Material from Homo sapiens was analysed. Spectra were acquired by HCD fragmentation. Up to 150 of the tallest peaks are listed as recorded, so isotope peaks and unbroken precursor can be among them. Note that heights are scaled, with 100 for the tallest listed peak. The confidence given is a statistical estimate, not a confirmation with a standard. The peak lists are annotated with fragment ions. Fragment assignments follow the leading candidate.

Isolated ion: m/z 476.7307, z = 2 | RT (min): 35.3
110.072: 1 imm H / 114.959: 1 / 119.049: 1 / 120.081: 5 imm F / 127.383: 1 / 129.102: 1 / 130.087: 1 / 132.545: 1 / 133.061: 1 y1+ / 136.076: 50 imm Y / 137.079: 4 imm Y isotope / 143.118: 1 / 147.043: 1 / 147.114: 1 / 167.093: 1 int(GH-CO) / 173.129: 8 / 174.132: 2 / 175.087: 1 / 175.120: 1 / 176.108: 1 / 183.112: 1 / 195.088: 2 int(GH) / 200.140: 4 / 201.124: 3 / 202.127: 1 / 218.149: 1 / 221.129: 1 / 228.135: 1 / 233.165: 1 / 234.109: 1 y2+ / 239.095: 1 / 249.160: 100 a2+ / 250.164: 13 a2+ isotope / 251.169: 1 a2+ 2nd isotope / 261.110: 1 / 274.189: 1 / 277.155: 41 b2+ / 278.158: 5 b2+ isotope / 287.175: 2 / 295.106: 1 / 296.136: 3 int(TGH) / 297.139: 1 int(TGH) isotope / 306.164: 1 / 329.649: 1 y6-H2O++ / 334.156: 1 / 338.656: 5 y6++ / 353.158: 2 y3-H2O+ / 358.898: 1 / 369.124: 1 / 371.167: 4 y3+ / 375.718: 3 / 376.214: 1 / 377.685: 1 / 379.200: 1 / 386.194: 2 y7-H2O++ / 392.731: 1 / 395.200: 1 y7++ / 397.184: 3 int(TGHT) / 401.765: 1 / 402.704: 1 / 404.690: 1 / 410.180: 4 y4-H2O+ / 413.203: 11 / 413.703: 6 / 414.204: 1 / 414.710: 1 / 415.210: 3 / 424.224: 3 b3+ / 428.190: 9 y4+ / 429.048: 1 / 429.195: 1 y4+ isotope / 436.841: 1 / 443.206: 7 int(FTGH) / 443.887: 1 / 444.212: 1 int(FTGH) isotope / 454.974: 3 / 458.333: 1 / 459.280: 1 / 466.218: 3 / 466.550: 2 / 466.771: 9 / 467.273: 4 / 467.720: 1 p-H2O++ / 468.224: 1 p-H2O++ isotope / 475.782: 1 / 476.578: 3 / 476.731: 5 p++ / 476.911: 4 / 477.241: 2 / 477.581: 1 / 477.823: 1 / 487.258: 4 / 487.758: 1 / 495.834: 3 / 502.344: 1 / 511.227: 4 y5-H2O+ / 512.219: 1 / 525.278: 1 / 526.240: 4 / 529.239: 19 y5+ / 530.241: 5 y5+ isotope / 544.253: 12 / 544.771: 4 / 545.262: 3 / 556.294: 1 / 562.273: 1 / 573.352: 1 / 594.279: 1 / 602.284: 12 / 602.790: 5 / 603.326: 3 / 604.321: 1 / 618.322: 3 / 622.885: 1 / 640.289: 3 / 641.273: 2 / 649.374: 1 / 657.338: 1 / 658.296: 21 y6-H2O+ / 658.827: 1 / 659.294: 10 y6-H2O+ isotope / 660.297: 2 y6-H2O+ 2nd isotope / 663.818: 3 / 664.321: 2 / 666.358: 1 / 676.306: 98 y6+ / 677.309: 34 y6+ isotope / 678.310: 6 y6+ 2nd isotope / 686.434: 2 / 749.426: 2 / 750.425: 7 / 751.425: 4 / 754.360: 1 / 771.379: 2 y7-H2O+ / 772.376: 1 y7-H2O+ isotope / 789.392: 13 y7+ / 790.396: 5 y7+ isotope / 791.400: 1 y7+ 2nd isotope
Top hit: YLFTGHTN, 0.99
Mass error: +1.9 ppm
Intensity explained: 72%
Cleavages seen: 7 of 7
From protein: BTB/POZ domain-containing protein KCTD3 (KCTD3, Q9Y597)